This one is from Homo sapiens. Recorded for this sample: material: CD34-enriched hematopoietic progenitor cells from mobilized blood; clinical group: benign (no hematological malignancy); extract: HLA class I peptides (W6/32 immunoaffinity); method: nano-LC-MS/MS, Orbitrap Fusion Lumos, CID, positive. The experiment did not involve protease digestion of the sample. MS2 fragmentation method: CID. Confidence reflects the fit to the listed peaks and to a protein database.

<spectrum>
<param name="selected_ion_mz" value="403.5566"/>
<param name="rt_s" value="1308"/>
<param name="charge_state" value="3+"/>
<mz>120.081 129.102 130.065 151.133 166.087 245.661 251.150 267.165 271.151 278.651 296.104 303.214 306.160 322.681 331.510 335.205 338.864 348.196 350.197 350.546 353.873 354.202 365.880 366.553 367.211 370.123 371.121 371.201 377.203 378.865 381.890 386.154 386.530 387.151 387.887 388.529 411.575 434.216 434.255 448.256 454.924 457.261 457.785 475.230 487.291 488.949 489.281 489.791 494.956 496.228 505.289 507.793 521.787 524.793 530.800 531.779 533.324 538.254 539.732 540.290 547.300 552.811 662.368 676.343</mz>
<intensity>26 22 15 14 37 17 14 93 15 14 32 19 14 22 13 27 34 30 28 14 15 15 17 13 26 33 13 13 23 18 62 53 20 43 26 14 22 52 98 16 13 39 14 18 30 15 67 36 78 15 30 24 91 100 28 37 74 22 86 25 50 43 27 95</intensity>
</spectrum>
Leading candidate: NRYLEVMRK [firm]
Chemical formula: C52H89N17O14S
Error: -1.3 ppm
Cleavages seen: 7 of 8
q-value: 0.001
Protein: Serine/threonine-protein phosphatase 2A activator (PTPA, Q15257)
Species: Homo sapiens
Order not fixed by the main ion series: N1-R2
Ions assigned: 303.21 y2 | 434.26 y3 | 533.32 y4 | 267.17 y4++ | 662.37 y5 | 271.15 b2 | 434.22 b3 | 547.30 b4 | 676.34 b5 | 531.78 b8++ | 129.10 y1-H2O | 322.68 y5-H2O++